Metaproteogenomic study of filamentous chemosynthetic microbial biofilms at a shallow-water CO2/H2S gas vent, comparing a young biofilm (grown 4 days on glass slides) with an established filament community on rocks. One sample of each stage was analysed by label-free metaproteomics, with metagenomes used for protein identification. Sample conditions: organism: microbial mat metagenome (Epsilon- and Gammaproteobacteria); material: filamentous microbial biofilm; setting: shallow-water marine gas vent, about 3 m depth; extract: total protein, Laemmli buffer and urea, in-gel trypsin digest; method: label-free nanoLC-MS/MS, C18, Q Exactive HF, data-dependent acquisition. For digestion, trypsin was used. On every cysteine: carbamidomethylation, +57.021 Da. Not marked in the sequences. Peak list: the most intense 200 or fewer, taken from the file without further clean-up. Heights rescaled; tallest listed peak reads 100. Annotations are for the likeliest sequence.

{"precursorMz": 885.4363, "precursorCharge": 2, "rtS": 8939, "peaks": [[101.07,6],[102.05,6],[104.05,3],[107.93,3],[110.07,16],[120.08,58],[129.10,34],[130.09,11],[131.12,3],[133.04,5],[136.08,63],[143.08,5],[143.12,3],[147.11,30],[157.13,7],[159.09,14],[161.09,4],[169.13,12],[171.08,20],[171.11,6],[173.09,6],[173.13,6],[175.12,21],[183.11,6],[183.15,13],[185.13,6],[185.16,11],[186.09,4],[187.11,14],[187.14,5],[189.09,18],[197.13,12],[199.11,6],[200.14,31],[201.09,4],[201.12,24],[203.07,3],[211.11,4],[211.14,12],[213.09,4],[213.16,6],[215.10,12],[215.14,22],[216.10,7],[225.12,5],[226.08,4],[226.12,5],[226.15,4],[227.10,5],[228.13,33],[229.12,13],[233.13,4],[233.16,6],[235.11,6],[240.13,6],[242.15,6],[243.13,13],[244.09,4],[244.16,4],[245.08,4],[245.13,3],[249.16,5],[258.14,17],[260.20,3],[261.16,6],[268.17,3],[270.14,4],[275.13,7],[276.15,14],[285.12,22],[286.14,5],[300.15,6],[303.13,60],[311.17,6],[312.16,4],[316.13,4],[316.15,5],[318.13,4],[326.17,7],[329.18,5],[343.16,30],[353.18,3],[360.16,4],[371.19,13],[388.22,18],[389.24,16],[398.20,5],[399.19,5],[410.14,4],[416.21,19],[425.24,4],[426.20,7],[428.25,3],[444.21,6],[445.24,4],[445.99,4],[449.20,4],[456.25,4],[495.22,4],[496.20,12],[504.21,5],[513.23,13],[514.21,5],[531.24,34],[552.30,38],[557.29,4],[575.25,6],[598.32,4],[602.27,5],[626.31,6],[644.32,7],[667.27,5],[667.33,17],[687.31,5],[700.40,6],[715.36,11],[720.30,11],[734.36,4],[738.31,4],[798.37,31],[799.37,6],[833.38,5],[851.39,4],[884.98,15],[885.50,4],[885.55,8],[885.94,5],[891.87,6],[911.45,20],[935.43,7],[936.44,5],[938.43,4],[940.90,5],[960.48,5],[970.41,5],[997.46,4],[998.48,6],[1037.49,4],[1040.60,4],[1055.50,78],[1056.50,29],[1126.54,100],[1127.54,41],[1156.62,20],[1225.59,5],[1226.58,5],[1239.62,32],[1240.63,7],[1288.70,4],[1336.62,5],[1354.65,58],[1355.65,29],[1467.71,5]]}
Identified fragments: 147.11: y1 | 276.15: y2 | 389.24: y3 | 552.30: y4 | 667.33: y5 | 798.37: y6 | 911.45: y7 | 998.48: y8 | 1055.50: y9 | 1126.54: y10 | 1239.62: y11 | 1354.65: y12 | 189.09: b2 | 303.13: b3 | 416.21: b4 | 531.24: b5 | 644.32: b6 | 715.36: b7 | 129.10: y1-H2O | 130.09: y1-NH3 | 258.14: y2-H2O | 1037.49: y9-H2O | 171.08: b2-H2O | 285.12: b3-H2O | 398.20: b4-H2O | 399.19: b4-NH3 | 513.23: b5-H2O | 514.21: b5-NH3 | 626.31: b6-H2O | 161.09: a2 | 275.13: a3 | 388.22: a4 | 157.13: internal IA-CO | 173.13: internal SI-CO | 183.11: internal SI-H2O | 185.13: internal IA | 200.14: internal NL-CO | 201.12: internal SI | 215.14: internal IE-CO | 216.10: internal TN | 225.12: internal IE-H2O | 228.13: internal NL | 229.12: internal LD | 242.15: internal IAG | 243.13: internal IE | 300.15: internal DIA | 311.17: internal TNL-H2O | 329.18: internal TNL | 343.16: internal NLD | 360.16: internal IMD | 410.14: internal MDY | 444.21: internal TNLD | 456.25: internal NLDI | 102.05: imm E | 104.05: imm M | 136.08: imm Y | 799.37: y6 13C | 1056.50: y9 13C | 1127.54: y10 13C | 1240.63: y11 13C | 1355.65: y12 13C
Likeliest peptide: STNLDIAGSIMDYIEK
Certainty: 99%
Modified residues: none | Chemical formula: C76H124N18O28S | Calculated monoisotopic mass: 1768.8553 Da | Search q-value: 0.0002